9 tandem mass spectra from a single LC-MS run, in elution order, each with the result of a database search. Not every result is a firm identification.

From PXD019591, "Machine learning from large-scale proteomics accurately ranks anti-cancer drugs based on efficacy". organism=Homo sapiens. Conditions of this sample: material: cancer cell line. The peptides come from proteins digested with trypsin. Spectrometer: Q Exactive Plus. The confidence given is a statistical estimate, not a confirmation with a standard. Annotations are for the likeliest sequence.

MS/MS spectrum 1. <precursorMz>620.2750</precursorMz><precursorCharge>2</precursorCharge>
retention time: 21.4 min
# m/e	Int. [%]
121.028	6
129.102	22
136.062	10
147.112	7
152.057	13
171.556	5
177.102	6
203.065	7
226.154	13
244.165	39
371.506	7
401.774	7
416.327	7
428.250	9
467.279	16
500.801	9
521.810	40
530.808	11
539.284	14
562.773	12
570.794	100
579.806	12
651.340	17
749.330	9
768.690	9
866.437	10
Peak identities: 147.112 (y_1 +K), 244.165 (y_2 +P), 428.250 (y_4 +PS), 749.330 (y_7 +PGS[Phospho]), 129.102 (y_1-H2O), 226.154 (y_2-H2O), 651.340 (y_7-H3PO4), 866.437 (y_9-H3PO4)
Leading candidate: KM[Oxidation]SQPGS[Phospho]PSPK
Probability correct: 85%
Close rivals: KM[Oxidation]SQPGSPS[Phospho]PK, probability 15%

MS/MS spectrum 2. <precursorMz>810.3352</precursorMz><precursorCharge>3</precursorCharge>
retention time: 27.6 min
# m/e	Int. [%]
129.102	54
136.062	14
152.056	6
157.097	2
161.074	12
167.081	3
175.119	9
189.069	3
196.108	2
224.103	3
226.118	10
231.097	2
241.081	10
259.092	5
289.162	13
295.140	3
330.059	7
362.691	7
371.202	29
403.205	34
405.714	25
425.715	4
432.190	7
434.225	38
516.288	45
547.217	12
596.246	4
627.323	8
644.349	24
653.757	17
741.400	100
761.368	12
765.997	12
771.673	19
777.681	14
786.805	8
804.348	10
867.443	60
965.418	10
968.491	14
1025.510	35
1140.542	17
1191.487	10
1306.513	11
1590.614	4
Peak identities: 175.119 (y_1 +R), 289.162 (y_2 +N), 403.205 (y_3 +N), 516.288 (y_4 +L), 644.349 (y_5 +Q), 741.400 (y_6 +P), 371.202 (y_6 2+), 965.418 (y_8 +GS[Phospho]), 189.069 (b_2 +GM), 432.190 (b_4 +KD), 547.217 (b_5 +D), 804.348 (b_7 +KE), 1191.487 (b_10 +EEE), 596.246 (b_10 2+), 1306.513 (b_11 +D), 653.757 (b_11 2+), 627.323 (y_5-NH3), 362.691 (y_6-NH3 2+), 405.714 (y_7-H3PO4 2+), 867.443 (y_8-H3PO4), 434.225 (y_8-H3PO4 2+), 968.491 (y_9-H3PO4), 1025.510 (y_10-H3PO4), 1140.542 (y_11-H3PO4), 1590.614 (b_15-H3PO4), 161.074 (a_2), 777.681 (parent-H3PO4 3+), 226.118 (int(PQ)), 231.097 (int(EE-CO)), 241.081 (int(EE-H2O)), 259.092 (int(EE))
Leading candidate: GMKDDKEEEEDGTGS[Phospho]PQLNNR
Probability correct: 99%

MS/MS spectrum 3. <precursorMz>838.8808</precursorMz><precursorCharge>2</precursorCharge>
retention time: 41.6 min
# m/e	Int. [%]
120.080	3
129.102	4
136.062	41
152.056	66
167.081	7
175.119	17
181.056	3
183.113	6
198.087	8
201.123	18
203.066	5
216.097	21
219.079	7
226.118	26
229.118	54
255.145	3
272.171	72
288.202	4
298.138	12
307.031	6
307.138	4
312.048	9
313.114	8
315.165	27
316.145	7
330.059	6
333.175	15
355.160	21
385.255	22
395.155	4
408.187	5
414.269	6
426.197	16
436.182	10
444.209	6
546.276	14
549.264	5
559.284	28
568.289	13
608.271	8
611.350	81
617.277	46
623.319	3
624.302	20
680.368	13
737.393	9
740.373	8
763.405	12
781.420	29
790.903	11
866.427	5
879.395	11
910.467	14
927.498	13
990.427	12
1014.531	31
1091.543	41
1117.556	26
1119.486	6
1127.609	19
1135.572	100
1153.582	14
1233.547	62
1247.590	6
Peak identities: 175.119 (y_1 +R), 272.171 (y_2 +P), 385.255 (y_3 +L), 611.350 (y_5 +PE), 879.395 (y_7 +TS[Phospho]), 1233.547 (y_10 +PQE), 617.277 (y_10 2+), 229.118 (b_2 +LD), 444.209 (b_4 +SQ), 255.145 (y_2-NH3), 680.368 (y_6-H3PO4), 781.420 (y_7-H3PO4), 910.467 (y_8-H3PO4), 990.427 (y_8-H2O), 1135.572 (y_10-H3PO4), 568.289 (y_10-H3PO4 2+), 608.271 (y_10-H2O 2+), 298.138 (b_3-H2O), 426.197 (b_4-H2O), 201.123 (a_2), 198.087 (int(SQ-H2O)), 203.066 (int(DS)), 216.097 (int(SQ)), 226.118 (int(QP)), 355.160 (int(PQE))
Leading candidate: LDSQPQETS[Phospho]PELPR
Probability correct: 98%

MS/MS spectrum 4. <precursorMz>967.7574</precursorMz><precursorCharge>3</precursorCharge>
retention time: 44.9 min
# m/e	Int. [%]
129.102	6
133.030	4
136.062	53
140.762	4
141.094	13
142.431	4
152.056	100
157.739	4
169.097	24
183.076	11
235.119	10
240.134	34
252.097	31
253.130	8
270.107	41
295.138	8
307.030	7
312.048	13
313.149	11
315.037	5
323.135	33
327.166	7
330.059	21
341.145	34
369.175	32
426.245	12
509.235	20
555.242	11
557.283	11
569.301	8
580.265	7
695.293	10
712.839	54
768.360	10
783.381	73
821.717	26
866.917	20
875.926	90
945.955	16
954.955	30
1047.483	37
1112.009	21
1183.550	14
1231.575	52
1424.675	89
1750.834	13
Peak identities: 426.245 (y_4), 557.283 (y_5 +M), 783.381 (y_7 +PE), 1424.675 (y_13), 712.839 (y_13 2+), 1750.834 (y_16 +PTQ), 875.926 (y_16 2+), 954.955 (y_18 2+ +GT), 1183.550 (y_23 2+), 768.360 (y_14-NH3 2+), 866.917 (y_16-H2O 2+), 945.955 (y_18-H2O 2+), 183.076 (b_2-H3PO4), 270.107 (b_3-H3PO4), 341.145 (b_4-H3PO4), 509.235 (b_6-H3PO4), 580.265 (b_7-H3PO4), 169.097 (int(AP)), 240.134 (int(APA)), 327.166 (int(PTQ)), 369.175 (int(PAAE)), 555.242 (int(PAAEGE))
Leading candidate: [Acetyl]-S[Phospho]ASAPAAEGEGTPTQPASEKEPEMPGPR
Probability correct: 50%
Close rivals: [Acetyl]-SAS[Phospho]APAAEGEGTPTQPASEKEPEMPGPR, probability 40%

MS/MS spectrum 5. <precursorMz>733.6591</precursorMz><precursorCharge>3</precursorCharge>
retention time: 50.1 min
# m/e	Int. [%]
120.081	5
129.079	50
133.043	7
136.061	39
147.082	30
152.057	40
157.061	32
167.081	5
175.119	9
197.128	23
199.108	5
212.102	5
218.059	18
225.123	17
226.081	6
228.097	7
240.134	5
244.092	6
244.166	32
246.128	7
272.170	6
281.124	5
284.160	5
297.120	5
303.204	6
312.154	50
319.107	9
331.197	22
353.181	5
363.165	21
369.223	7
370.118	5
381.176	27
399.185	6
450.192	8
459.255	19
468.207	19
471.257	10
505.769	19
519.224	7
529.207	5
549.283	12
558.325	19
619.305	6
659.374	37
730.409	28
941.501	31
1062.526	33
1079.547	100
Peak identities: 244.166 (y_2 +PK), 331.197 (y_3 +S), 459.255 (y_4 +Q), 558.325 (y_5 +V), 659.374 (y_6 +T), 730.409 (y_7 +A), 941.501 (y_9 +PN), 471.257 (y_9 2+), 225.123 (b_2 +[Gln->pyro-Glu]-QI), 312.154 (b_3 +S), 399.185 (b_4 +S), 505.769 (y_10-H3PO4 2+), 549.283 (y_11-H3PO4 2+), 381.176 (b_4-H2O), 468.207 (b_5-H2O), 197.128 (a_2), 284.160 (a_3), 212.102 (int(PN)), 218.059 (int(GC[Carbamidomethyl])), 319.107 (int(TGC[Carbamidomethyl])), 133.043 (Imm-C(cam))
Leading candidate: [Gln->pyro-Glu]-QISSSSTGC[Carbamidomethyl]LSS[Phospho]PNATVQSPK
Probability correct: 95%

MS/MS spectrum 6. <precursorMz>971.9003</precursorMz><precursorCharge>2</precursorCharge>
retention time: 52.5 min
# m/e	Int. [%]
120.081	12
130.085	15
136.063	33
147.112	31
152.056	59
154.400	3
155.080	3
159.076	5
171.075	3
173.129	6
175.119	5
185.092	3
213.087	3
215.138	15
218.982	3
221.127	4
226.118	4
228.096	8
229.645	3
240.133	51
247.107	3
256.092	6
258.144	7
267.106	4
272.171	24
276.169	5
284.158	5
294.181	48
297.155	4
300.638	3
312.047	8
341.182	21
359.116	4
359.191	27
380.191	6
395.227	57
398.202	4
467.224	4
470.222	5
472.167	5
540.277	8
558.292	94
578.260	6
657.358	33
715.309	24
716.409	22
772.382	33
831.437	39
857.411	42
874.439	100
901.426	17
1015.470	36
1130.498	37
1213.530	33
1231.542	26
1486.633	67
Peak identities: 147.112 (y_1 +K), 294.181 (y_2 +F), 395.227 (y_3 +T), 558.292 (y_4 +Y), 657.358 (y_5 +V), 772.382 (y_6 +D), 901.426 (y_7 +E), 1015.470 (y_8 +N), 1130.498 (y_9 +D), 1231.542 (y_10 +T), 258.144 (b_3 +GSL), 359.191 (b_4 +T), 130.085 (y_1-NH3), 276.169 (y_2-H2O), 540.277 (y_4-H2O), 1213.530 (y_10-H2O), 715.309 (y_12-H3PO4 2+), 1486.633 (y_13-H3PO4), 240.133 (b_3-H2O), 341.182 (b_4-H2O), 398.202 (b_5-H2O), 159.076 (int(TG)), 215.138 (int(LT)), 359.116 (int(DNE)), 120.081 (Imm-F)
Leading candidate: GSLTGS[Phospho]ETDNEDVYTFK
Probability correct: 99%

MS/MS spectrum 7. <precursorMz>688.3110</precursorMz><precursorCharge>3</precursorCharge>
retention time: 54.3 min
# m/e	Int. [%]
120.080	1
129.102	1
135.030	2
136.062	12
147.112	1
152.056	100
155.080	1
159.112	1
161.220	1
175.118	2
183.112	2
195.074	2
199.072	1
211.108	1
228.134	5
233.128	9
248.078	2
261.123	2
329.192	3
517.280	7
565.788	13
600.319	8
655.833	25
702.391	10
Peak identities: 175.118 (y_1 +R), 329.192 (y_3 +PG), 702.391 (y_6 +PLY), 517.280 (y_9 2+ +PPH), 228.134 (b_2 +LN), 600.319 (y_11-H3PO4 2+), 211.108 (b_2-NH3)
Leading candidate: LNPYPT[Phospho]PS[Phospho]PPHPLYPGR
Probability correct: 65%
Close rivals: LNPY[Phospho]PTPS[Phospho]PPHPLYPGR, probability 20%

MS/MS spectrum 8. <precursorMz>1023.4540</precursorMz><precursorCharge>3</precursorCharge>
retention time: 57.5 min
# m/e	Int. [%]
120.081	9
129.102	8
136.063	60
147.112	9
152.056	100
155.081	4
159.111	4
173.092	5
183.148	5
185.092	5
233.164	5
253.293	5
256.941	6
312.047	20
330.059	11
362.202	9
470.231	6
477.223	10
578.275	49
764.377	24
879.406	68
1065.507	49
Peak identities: 147.112 (y_1 +K), 362.202 (y_3 +SQ), 477.223 (y_4 +D), 578.275 (y_5 +T), 764.377 (y_7 +SV), 879.406 (y_8 +D), 1065.507 (y_10 +SV), 129.102 (y_1-H2O), 173.092 (y_3-NH3 2+), 233.164 (a_2), 120.081 (Imm-F)
Leading candidate: LFSGTQISTIAESEDS[Phospho]QESVDSVTDSQK
Probability correct: 20%
Close rivals: LFS[Phospho]GTQISTIAESEDSQESVDSVTDSQK, probability 20%; LFSGTQIS[Phospho]TIAESEDSQESVDSVTDSQK, probability 15%; LFSGTQISTIAES[Phospho]EDSQESVDSVTDSQK, probability 15%; none of these, probability 30%

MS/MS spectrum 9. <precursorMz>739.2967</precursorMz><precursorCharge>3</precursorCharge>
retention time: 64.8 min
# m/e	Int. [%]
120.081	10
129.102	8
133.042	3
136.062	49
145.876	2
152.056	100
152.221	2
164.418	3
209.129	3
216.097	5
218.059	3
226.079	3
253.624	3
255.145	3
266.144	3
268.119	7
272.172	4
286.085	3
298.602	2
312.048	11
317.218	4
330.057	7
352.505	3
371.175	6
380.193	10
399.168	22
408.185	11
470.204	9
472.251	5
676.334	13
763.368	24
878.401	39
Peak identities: 272.172 (y_2 +PR), 472.251 (y_4 +EA), 676.334 (y_6 +GF), 763.368 (y_7 +S), 878.401 (y_8 +D), 226.079 (b_2 +[Gln->pyro-Glu]-QN), 255.145 (y_2-NH3), 408.185 (b_4-H3PO4), 120.081 (Imm-F), 133.042 (Imm-C(cam))
Leading candidate: [Gln->pyro-Glu]-QNS[Phospho]LGC[Carbamidomethyl]IGEC[Carbamidomethyl]GVDSGFEAPR
Probability correct: 90%